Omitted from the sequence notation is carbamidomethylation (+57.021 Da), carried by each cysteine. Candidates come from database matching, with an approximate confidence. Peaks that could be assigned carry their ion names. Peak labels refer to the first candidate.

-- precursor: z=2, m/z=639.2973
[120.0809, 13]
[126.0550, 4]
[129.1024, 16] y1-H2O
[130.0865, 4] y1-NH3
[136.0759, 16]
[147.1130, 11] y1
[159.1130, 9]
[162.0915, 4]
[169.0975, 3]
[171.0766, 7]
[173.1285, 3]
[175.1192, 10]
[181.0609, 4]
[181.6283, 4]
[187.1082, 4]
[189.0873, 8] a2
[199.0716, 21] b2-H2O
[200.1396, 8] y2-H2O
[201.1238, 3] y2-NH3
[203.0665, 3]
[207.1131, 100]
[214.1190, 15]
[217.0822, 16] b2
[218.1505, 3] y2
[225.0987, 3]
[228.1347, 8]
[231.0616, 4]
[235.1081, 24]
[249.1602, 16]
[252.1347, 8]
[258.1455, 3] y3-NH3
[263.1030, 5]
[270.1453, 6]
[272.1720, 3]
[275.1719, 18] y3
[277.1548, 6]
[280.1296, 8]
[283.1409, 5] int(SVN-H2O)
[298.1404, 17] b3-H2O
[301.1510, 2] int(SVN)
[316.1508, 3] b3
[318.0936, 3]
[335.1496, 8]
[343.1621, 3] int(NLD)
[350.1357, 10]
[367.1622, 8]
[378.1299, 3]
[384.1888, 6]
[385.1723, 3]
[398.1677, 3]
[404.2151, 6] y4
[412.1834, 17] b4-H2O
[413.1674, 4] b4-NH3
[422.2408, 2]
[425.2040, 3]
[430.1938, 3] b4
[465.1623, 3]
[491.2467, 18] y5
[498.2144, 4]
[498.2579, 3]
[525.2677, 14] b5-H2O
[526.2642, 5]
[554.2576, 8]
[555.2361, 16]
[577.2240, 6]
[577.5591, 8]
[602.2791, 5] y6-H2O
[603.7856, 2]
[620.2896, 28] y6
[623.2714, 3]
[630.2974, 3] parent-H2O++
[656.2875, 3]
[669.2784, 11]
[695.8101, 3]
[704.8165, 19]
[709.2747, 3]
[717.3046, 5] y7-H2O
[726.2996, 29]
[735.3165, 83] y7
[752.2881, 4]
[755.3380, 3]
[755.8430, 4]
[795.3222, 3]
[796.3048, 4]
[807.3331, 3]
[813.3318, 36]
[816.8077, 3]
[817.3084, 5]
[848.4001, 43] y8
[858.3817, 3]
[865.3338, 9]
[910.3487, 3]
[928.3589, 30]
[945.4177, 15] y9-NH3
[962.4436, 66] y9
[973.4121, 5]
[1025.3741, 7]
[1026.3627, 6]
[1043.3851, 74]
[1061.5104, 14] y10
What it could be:
* ESVNLDESEGAK | 99%
Modifications: none
Formula: C51H84N14O24
Monoisotopic mass: 1276.5783 Da
Bonds covered: 10 of 11
Order taken from the database: E1-S2

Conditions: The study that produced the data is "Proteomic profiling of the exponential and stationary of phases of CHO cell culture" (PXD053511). In terms of species, the sample is from Cricetulus griseus. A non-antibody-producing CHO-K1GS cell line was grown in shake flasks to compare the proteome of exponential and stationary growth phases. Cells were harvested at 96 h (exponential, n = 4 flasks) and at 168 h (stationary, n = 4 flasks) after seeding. The sample: strain: CHO-K1GS (non-antibody producing); material: cell pellet; medium: CD FortiCHO with 4 mM L-glutamine; treatment: cycloheximide before harvest; dose: 100 µg/ml for 5 min; time: 96 h (exponential phase). Enzyme used for proteolysis: trypsin. The peptide ions were fragmented by HCD; the mass spectrometer was Orbitrap Eclipse.